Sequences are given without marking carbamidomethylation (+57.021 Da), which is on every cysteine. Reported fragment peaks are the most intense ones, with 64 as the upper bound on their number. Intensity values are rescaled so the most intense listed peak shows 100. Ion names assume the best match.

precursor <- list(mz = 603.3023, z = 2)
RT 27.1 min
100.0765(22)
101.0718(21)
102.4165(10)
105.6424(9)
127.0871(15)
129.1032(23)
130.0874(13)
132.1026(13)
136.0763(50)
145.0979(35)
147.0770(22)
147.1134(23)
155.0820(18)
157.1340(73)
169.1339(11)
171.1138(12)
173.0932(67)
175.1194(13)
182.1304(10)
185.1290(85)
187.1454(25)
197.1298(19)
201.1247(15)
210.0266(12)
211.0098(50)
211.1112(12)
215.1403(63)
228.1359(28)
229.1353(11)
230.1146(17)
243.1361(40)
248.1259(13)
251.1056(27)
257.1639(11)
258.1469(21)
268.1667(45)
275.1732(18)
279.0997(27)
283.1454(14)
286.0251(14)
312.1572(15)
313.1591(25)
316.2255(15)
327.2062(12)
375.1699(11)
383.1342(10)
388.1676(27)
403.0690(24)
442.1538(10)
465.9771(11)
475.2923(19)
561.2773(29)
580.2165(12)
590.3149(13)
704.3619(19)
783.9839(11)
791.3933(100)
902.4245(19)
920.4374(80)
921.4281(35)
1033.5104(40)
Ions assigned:
ion	m/z
y(7)	791.3933
y(8)	920.4374
b(2)	173.0932
b(3)-H2O	268.1667
a(2)	145.0979
y(1)	147.1134
y(1)-H2O	129.1032
y(2)-NH3	258.1469
Imm-Q	101.0718
y(6)	704.3619
y(4)	475.2923
y(8)-H2O	902.4245
y(2)	275.1732
b(2)-H2O	155.0820
y(5)	590.3149
y(1)-NH3	130.0874
y(2)-H2O	257.1639
What it could be:
* ATLESNDSLQK (high, 99%)
PTMs: none
Chemical formula: C49H84N14O21
Calculated mass: 1204.5935 Da
Precursor error: -2.9 ppm
Matched intensity: 35%
Backbone bonds with an ion: 8 of 10
From protein: Serine hydroxymethyltransferase (AXG93_3384s1220, A0A176WEH5)
Protein positions: 484-494
Species: Marchantia polymorpha
Observed mass: 1204.590 Da
Residues whose order the peaks leave open: A1-T2, S8-L9

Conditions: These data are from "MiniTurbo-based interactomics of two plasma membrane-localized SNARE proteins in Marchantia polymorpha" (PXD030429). Species: Marchantia polymorpha. Protein digestion was performed with trypsin. Spectra from Q Exactive, fragmentation method HCD.